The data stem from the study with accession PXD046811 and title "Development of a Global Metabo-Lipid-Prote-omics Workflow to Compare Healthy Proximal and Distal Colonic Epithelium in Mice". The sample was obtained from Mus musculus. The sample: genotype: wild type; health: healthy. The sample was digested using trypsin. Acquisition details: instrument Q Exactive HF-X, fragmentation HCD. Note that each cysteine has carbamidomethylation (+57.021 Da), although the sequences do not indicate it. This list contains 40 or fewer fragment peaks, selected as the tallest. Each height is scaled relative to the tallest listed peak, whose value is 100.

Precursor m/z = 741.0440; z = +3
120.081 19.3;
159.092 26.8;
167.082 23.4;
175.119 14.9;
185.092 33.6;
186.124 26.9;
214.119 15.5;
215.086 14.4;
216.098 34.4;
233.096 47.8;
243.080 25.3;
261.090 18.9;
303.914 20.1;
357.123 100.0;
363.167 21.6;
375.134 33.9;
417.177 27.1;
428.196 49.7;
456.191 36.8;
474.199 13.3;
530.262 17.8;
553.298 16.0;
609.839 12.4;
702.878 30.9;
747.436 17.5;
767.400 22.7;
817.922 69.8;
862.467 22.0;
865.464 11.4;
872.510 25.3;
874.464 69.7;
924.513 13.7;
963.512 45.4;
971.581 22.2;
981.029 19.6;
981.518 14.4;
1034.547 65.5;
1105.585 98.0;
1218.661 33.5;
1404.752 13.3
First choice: EMNVLTEWLAATDTELTKR, near certain
Modifications: none
Calculated monoisotopic mass: 2220.1096 Da
Intensity explained: 77%
Backbone bonds with an ion: 13 of 18
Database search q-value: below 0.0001
Protein: Dystrophin (Dmd, P11531)
Assignments: 159.092 [W immonium] | 175.119 [y1+] | 186.124 [int NV-CO] | 214.119 [int NV] | 233.096 [a2+] | 243.080 [b2-H2O+] | 261.090 [b2+] | 357.123 [b3-H2O+] | 375.134 [b3+] | 417.177 [int TEW] | 456.191 [b4-H2O+] | 474.199 [b4+] | 530.262 [int LTEW] | 553.298 [y10++] | 609.839 [y11++] | 702.878 [y12++] | 747.436 [y6+] | 767.400 [y13++] | 817.922 [y14++] | 862.467 [y7+] | 865.464 [y15-H2O++] | 874.464 [y15++] | 963.512 [y8+] | 981.029 [y17++] | 1034.547 [y9+] | 1105.585 [y10+] | 1218.661 [y11+] | 1404.752 [y12+]